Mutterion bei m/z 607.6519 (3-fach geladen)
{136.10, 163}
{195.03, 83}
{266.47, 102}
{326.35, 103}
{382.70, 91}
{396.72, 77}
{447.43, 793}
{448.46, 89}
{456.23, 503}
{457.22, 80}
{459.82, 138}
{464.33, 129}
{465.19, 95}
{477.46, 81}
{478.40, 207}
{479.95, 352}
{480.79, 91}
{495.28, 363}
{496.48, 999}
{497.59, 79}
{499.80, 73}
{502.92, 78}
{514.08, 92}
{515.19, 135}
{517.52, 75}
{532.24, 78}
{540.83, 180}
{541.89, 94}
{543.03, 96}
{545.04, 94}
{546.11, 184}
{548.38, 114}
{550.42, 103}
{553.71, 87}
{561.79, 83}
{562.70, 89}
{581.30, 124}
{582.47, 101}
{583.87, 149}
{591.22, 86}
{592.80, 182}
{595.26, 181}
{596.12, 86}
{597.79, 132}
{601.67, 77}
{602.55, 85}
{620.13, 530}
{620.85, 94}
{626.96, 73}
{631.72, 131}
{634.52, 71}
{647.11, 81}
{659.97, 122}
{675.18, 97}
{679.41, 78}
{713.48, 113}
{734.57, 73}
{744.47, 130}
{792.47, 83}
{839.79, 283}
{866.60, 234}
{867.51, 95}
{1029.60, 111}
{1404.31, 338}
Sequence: HGNKLELYGSINPNHK
Confidence: 0.90
PTMs: none
Precursor error: +0.5 ppm
Bonds covered: 5 of 15
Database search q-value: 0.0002
Neutral mass: 1819.934 Da
Peak labels: 136.10 imm Y, 195.03 b2, 396.72 b7++, 478.40 b8++, 495.28 y4, 515.19 y9++, 532.24 b5-H2O, 543.03 y14+++, 550.42 b10++ or b5, 591.22 y5-H2O, 597.79 b11-H2O++, 601.67 precursor-H2O+++, 679.41 b6, 792.47 b7, 866.60 y8, 867.51 y8 13C, 1029.60 y9

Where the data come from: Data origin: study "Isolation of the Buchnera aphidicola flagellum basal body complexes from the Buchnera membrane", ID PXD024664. The biological source of the sample is Buchnera aphidicola str. APS (Acyrthosiphon pisum). Recorded for this sample: strain: APS (symbiont of Acyrthosiphon pisum); material: Buchnera cells isolated from pea aphids; host: Acyrthosiphon pisum line LSR1, 4th instar. Proteolysis: trypsin. The instrument used was Orbitrap Fusion. Fragment m/z values are accurate only to about 0.5.